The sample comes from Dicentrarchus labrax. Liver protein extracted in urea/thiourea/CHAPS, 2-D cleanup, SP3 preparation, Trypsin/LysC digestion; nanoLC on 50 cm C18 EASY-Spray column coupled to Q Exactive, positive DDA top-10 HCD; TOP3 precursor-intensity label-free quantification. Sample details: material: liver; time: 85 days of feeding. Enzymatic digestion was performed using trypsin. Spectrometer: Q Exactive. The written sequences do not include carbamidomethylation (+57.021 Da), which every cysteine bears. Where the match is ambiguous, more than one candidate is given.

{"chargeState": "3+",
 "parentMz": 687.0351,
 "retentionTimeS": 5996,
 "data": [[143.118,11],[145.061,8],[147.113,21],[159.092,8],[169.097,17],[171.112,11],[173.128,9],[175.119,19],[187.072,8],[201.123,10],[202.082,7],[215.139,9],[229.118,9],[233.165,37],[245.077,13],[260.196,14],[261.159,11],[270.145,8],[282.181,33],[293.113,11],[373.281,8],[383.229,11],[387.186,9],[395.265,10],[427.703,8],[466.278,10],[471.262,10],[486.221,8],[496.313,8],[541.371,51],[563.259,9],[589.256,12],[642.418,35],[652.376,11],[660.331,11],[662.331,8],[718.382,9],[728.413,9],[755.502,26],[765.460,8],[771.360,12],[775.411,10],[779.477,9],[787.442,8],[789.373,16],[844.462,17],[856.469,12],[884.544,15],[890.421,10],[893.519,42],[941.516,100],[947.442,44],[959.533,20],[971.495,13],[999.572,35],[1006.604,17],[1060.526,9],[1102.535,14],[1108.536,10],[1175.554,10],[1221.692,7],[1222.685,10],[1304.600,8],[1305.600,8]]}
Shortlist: {"ERESSVTTGLDELTPALIK": "high, 99%"}
Chemical formula: C88H151N23O33 | Matched intensity: 40% | Backbone bonds with an ion: 12 of 18 | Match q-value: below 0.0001 | Precursor neutral mass: 2058.083 Da | Stretches of unproven order: E1-S5, V6-T7, P15-A16
Interpreted peaks: 147.113 [y(1)], 260.196 [y(2)], 270.145 [internal TPA], 282.181 [internal PAL], 373.281 [y(3)], 383.229 [internal LTPA], 387.186 [internal TGLD], 395.265 [internal PALI], 541.371 [y(5)], 589.256 [b(5)], 642.418 [y(6)], 755.502 [y(7)], 771.360 [b(7)-H2O], 789.373 [b(7)], 884.544 [y(8)], 890.421 [b(8)], 947.442 [b(9)], 999.572 [y(9)], 1060.526 [b(10)], 1175.554 [b(11)], 1304.600 [b(12)], 1305.600 [b(12) isotope]